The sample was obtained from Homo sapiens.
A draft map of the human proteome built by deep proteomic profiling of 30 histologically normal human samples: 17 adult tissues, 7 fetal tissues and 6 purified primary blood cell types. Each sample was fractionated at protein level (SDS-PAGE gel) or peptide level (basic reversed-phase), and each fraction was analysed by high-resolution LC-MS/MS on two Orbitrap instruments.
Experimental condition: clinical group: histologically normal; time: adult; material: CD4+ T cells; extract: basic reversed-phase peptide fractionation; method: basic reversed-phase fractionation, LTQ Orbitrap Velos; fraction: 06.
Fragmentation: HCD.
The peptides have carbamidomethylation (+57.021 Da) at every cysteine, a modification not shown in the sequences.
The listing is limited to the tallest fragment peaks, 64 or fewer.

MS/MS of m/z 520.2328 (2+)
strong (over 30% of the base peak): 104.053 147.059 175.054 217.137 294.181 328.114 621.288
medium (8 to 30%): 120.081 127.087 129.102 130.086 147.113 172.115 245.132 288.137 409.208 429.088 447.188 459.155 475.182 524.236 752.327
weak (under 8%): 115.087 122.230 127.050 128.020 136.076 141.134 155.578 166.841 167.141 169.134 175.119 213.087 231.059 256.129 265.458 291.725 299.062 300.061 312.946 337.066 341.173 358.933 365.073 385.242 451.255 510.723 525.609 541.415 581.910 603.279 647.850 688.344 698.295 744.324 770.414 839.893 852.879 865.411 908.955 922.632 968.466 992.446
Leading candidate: (carb)-MLMPDDFK, 99%
Mods: carbamylation on the N-terminus
Chemical formula: C45H70N10O14S2
Calculated monoisotopic mass: 1038.4514 Da
Error: -0.4 ppm
Explained intensity: 78%
Bond coverage: 7 of 7
Observed mass: 1038.451 Da
Order not shown by the fragments: none
What each peak is:
  175.054 b1
  104.053 immonium M
  621.288 y5
  328.114 int(PDD)
  147.059 a1
  294.181 y2
  217.137 int(LM-CO)
  288.137 b2
  129.102 y1-H2O
  120.081 immonium F
  147.113 y1
  752.327 y6
  409.208 y3
  475.182 int(PDDF)
  524.236 y4
  459.155 int(MPDD)
  130.086 y1-NH3
  245.132 int(LM)
  213.087 int(PD)
  603.279 y5-H2O
  865.411 y7
  231.059 int(DD)